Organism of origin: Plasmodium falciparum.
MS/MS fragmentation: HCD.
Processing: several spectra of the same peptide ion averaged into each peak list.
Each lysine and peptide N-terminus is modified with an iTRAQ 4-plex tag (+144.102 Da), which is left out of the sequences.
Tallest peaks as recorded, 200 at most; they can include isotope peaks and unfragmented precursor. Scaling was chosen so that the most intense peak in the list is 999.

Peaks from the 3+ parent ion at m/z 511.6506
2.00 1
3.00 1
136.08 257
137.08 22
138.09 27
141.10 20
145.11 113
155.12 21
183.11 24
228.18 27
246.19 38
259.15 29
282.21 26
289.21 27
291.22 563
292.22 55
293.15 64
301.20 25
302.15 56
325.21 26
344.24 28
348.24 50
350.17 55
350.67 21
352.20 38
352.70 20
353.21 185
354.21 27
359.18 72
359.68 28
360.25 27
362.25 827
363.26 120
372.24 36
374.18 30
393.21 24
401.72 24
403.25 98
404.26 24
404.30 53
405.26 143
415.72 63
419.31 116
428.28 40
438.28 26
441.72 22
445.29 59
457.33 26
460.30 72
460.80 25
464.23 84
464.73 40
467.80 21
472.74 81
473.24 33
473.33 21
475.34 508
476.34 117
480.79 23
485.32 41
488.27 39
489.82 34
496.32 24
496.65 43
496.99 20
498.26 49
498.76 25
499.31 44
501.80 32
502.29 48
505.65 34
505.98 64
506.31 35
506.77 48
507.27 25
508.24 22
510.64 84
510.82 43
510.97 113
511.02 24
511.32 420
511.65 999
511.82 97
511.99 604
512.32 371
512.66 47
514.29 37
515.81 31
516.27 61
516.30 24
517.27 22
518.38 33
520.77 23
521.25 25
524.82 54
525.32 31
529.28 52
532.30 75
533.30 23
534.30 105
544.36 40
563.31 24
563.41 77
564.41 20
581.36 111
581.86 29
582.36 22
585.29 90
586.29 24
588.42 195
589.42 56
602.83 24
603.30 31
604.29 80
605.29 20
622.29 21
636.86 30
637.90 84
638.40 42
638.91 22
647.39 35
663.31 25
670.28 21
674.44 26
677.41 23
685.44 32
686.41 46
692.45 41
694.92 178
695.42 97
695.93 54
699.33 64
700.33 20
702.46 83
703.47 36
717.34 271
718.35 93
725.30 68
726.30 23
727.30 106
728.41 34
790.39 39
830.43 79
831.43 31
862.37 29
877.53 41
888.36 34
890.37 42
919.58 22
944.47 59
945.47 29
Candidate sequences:
  NLLENIEKK, probability 99%
Bond coverage: 8 of 8
Assignments:
tag ion: 145.11
b1: 259.15
y2^2: 282.21
y1: 291.22
y1+i: 292.22
a2: 344.24
b2: 372.24
a3: 457.33
y5^2: 460.30
y5^2+i: 460.80
b3: 485.32
prec-18^3: 505.65
prec-17^3: 505.98
prec-17^3+i: 506.31
prec^3: 511.65
prec^3+i: 511.99
prec^3+2i: 512.32
prec^3+3i: 512.66
y6-18^2: 515.81
y6-17^2: 516.30
y6^2: 524.82
y6^2+i: 525.32
y2: 563.41
y2+i: 564.41
y7^2: 581.36
y7^2+i: 581.86
y7^2+2i: 582.36
y8^2: 637.90
y8^2+i: 638.40
y8^2+2i: 638.91
y3-18: 674.44
y3: 692.45
b5: 728.41
y5: 919.58